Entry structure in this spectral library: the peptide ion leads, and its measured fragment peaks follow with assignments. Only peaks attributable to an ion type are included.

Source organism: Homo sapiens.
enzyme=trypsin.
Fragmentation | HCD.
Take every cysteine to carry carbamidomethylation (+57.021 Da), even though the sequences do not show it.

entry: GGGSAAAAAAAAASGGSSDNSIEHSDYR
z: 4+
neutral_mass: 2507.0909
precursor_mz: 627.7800
mz_values: [143.083, 214.120, 285.158, 312.133, 338.185, 383.170, 540.245, 560.759, 596.283, 614.294, 661.789, 667.322, 677.305, 685.332, 705.305, 733.816, 738.358, 753.818, 756.369, 762.327, 796.837, 797.336, 805.843, 806.346, 827.406, 832.357, 832.857, 841.362, 876.881, 919.433, 1006.467, 1120.510]
intensity_values: [13, 20, 17, 11, 100, 11, 17, 10, 11, 15, 14, 14, 29, 25, 11, 28, 13, 10, 30, 52, 10, 13, 53, 79, 18, 11, 13, 22, 12, 12, 11, 11]
annotation: ["int. AA", "int. AAA", "int. AAAA", "b(5)-18", "y(2)", "b(6)-18", "y(4)", "y(9)^2", "b(9)-18", "b(9)", "y(11)^2", "b(10)-18", "y(5)", "b(10)", "y(12)^2", "y(13)^2", "b(11)-18", "y(14)-17^2", "b(11)", "y(14)^2", "y(15)-18^2", "y(15)-17^2", "y(15)^2", "y(6)", "b(12)", "y(16)-18^2", "y(16)-18^2 M+1", "y(16)^2", "y(17)^2", "y(7)", "y(8)", "y(9)"]
Posterior probability: 99%